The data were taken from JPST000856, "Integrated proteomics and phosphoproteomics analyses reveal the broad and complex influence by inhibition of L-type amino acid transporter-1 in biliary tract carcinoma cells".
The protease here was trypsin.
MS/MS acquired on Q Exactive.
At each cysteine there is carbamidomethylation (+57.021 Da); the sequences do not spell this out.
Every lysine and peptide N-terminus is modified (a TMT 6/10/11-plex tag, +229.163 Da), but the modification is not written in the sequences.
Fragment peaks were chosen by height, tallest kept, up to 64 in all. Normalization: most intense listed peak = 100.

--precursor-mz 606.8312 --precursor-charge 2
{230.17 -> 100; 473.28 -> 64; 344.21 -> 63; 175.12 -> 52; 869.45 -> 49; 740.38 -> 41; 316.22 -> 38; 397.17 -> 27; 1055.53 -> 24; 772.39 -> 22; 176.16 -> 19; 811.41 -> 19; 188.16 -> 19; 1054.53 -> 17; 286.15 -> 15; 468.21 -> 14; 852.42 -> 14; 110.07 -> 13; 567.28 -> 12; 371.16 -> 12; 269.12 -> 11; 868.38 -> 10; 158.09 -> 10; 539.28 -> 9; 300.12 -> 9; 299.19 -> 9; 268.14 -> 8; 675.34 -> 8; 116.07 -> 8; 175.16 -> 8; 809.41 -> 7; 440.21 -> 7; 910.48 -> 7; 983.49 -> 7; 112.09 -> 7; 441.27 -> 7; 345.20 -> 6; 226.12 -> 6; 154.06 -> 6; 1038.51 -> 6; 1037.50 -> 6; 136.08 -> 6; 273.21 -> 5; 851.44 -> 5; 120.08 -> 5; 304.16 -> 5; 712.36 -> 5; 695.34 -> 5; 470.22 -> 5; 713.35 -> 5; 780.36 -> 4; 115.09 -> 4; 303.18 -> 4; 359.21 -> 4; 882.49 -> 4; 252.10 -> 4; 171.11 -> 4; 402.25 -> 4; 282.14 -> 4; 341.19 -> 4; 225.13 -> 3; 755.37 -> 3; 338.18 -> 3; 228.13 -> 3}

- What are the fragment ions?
  175.12  y_1+
303.18  y_2+
402.25  y_3+
473.28  y_4+
675.34  y_6+
772.39  y_7+
869.45  y_8+
344.21  b_1+
441.27  b_2+
740.38  b_5+
811.41  b_6+
910.48  b_7+
158.09  y_1-NH3+
286.15  y_2-NH3+
755.37  y_7-NH3+
851.44  y_8-H2O+
852.42  y_8-NH3+
316.22  a_1+
882.49  a_7+
171.11  internal-AV
228.13  internal-VQ
282.14  internal-PPS
300.12  internal-PSD
371.16  internal-PSDA
397.17  internal-PPSD
468.21  internal-PPSDA
470.22  internal-PSDAV
567.28  internal-PPSDAV
112.09  imm. R-NH3
230.17  whole tag

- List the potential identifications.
  NPPSDAVQR (almost certain, 99%)

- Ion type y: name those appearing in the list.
  y1, y2, y3, y4, y6, y7 and y8.